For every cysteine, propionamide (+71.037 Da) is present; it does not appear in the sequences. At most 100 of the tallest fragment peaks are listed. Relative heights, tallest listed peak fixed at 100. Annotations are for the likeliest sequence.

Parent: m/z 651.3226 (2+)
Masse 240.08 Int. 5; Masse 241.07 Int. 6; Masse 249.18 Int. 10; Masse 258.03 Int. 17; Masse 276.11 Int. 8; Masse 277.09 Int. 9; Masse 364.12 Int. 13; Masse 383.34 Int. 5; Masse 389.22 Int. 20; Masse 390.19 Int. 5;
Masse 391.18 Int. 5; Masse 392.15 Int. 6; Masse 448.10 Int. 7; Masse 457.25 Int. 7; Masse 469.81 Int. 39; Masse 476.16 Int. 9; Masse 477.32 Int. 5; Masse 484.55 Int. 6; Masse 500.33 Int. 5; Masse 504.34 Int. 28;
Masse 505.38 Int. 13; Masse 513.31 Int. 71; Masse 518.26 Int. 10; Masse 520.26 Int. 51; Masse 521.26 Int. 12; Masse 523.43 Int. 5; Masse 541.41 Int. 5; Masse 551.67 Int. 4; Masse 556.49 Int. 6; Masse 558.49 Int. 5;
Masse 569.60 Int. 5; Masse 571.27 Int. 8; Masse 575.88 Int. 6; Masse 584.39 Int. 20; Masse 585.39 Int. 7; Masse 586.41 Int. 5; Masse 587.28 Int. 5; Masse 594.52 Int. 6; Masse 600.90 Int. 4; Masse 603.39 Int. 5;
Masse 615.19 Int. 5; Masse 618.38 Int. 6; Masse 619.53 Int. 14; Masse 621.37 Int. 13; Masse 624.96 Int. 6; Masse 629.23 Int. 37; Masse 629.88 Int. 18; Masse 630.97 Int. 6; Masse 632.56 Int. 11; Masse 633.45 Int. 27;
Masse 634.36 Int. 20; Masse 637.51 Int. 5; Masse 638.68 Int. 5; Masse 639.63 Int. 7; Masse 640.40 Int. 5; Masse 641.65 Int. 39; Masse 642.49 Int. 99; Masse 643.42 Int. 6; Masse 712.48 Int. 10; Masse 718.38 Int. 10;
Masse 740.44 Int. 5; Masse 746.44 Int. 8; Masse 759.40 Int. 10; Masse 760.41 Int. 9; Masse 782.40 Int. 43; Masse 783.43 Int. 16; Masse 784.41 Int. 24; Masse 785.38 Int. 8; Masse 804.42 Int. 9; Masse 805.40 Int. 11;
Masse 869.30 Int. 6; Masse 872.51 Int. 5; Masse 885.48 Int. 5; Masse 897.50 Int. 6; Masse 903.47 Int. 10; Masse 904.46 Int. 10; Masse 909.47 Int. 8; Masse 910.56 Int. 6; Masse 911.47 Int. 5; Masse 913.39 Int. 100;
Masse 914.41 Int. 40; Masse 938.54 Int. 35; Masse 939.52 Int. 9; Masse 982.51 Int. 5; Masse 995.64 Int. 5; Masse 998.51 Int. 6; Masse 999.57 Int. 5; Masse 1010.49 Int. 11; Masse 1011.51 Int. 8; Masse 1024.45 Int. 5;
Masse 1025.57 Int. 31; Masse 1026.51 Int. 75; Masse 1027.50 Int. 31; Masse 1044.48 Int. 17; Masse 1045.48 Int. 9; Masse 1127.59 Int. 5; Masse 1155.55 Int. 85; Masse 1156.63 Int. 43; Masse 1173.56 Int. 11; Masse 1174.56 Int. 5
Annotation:
ion	m/z
b7+	913.39
precursor-H2O++	642.49
b9+	1155.55
b8+	1026.51
b4+	520.26
b9+ iso1	1156.63
y6+	782.40
b7+ iso1	914.41
b8+ iso1	1027.50
b6+	784.41
y3+	389.22
b2+	258.03
y8+	1044.48
y6+ iso1	783.43
b5+	621.37
b4+ iso1	521.26
y4+	518.26
y8+ iso1	1045.48
b6+ iso1	785.38
y2+	276.11
a8+	998.51
y7+	897.50
b2-NH3+	241.07
a9+	1127.59
b5-H2O+	603.39
y3+ iso1	390.19
y4-H2O+	500.33
b2-H2O+	240.08
y9++	600.90
Best hit: TRFDTYELEK
Match confidence: very strong, 99%
Molecular formula: C58H88N14O20
Error: +0.5 ppm
Cleavages seen: 9 of 9
Measured neutral mass: 1300.631 Da
Order not shown by the fragments: none

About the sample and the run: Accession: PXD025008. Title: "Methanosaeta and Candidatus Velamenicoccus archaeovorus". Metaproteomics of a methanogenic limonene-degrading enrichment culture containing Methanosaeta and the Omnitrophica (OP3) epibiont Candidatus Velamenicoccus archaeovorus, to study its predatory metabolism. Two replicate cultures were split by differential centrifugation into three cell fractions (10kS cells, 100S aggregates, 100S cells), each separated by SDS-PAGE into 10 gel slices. Sample details: run type: fraction series; organism: Methanosaeta and Candidatus Velamenicoccus archaeovorus (enrichment culture); material: cells; medium: methanogenic medium with limonene as carbon source; fraction: gel slice 10. Proteins were digested with trypsin. Instrument = LTQ Orbitrap Velos; fragmentation = CID. Fragment m/z values are accurate only to about 0.5.